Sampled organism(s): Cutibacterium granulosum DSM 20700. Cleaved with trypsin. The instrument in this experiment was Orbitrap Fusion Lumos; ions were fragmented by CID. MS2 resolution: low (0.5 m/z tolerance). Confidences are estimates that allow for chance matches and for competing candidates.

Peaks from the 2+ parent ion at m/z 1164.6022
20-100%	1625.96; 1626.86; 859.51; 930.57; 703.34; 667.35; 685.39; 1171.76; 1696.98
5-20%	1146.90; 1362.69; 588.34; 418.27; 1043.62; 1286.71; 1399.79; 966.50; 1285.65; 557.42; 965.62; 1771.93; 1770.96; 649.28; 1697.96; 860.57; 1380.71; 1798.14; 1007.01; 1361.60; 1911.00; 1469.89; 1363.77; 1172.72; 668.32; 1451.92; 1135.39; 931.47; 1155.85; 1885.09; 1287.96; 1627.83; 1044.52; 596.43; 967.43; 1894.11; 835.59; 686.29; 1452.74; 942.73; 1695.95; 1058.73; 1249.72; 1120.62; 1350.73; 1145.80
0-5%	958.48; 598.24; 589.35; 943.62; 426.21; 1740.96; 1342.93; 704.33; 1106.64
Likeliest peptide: TLTGASTAPELDGALAGVDGIGWR [0.99]
Mods: none
Elemental formula: C101H162N28O35
Theoretical neutral mass: 2327.1757 Da
Error: +6.1 ppm
Matched intensity: 66%
Specificity: one end was not made by the enzyme
Peaks accounted for:
1625.96	y16
1626.86	y16 M+1
859.51	y8
930.57	y9
703.34	y6 or b8
685.39	b8-H2O or y6-H2O
1171.76	y12
1696.98	y17
588.34	y5
418.27	y3
1043.62	y10
1286.71	y13
1399.79	y14
1285.65	b14
1697.96	y17 M+1
860.57	y8 M+1
1380.71	b15-H2O
1007.01	y21++
1911.00	b21
1469.89	b16
1172.72	y12 M+1
1451.92	b16-H2O
931.47	y9 M+1
1155.85	p-H2O++
1885.09	y19
1044.52	y10 M+1
1452.74	b16-H2O M+1
589.35	y5 M+1
426.21	b5-H2O
1740.96	b19